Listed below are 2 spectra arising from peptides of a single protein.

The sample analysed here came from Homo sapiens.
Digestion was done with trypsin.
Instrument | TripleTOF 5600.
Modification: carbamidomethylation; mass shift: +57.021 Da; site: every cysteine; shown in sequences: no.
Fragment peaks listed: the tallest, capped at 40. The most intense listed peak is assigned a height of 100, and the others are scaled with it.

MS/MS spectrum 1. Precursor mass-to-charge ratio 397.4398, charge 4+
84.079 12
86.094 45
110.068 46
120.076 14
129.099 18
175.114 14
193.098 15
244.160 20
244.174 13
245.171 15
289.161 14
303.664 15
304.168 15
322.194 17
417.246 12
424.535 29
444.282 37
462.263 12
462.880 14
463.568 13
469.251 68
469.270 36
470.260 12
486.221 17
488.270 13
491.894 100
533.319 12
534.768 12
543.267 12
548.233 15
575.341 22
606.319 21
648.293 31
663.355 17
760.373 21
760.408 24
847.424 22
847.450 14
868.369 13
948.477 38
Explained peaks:
- imm. L/I, 86.094
- y4++, 303.664
- y2, 322.194
- y11+++, 424.535
- y12+++, 462.880
- y3, 469.251
- y13+++, 491.894
- y9++, 543.267
- y4, 606.319
- y6, 760.408
- y7, 847.424
- y8, 948.477
Putative IDs: {"LSDGEHTSPGHFFR": "very strong"}

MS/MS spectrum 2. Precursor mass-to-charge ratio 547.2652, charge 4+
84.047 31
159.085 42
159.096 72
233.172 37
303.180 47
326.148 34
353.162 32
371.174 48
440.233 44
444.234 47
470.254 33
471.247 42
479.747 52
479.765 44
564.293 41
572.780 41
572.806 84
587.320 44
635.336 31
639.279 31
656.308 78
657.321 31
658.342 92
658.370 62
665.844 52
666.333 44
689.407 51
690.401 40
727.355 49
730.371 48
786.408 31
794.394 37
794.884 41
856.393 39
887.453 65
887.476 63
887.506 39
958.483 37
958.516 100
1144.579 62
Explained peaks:
- y2, 303.180
- b5-H2O, 353.162
- b5, 371.174
- y3, 440.233
- y7++, 444.234
- y8++, 479.747
- y9++, 572.780
- y4, 587.320
- b8-NH3, 639.279
- b8, 656.308
- y10-NH3++, 657.321
- y5, 658.342
- y10++, 665.844
- b9, 727.355
- y6, 786.408
- y13++, 794.394
- b10, 856.393
- y7, 887.453
- y8, 958.483
- y9, 1144.579
Putative IDs: {"QGAGGVEGAEWWATQAFHQR": "very strong"}

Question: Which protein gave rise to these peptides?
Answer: Chondroitin sulfate proteoglycan 4 (CSPG4, Q6UVK1).